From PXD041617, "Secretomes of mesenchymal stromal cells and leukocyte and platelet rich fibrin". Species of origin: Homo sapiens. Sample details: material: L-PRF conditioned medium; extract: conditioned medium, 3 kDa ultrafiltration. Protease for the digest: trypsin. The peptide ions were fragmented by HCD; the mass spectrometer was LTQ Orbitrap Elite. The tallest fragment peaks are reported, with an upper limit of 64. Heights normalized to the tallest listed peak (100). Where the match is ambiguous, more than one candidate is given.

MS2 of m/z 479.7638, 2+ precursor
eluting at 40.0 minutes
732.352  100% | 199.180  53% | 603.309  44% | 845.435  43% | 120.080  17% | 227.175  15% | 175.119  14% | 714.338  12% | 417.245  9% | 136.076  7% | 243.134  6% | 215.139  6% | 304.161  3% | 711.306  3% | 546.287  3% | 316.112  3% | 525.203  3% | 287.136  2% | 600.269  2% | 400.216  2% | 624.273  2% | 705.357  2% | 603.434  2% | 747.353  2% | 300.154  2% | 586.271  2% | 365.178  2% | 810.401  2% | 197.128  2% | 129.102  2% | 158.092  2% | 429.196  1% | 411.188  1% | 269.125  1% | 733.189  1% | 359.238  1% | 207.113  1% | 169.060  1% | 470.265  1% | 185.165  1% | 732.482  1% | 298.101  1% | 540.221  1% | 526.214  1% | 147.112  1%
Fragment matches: y6 = 732.352, a2 = 199.180, y5 = 603.309, y7 = 845.435, b2 = 227.175, y1 = 175.119, y6-H2O = 714.338, y3 = 417.245, int LE = 243.134, int LE-CO = 215.139, y2 = 304.161, y4 = 546.287, int EGE = 316.112, y2-NH3 = 287.136, y3-NH3 = 400.216, int LEG = 300.154, y1-NH3 = 158.092, int LEGE = 429.196, int EGE-H2O = 298.101
Matches:
1. ILEGELER (0.99)
PTMs: none
Elemental formula: C41H71N11O15
Theoretical neutral mass: 957.5131 Da
Precursor mass error: -0.1 ppm
Backbone bonds with an ion: 7 of 7
Cleavage: one end was not made by the enzyme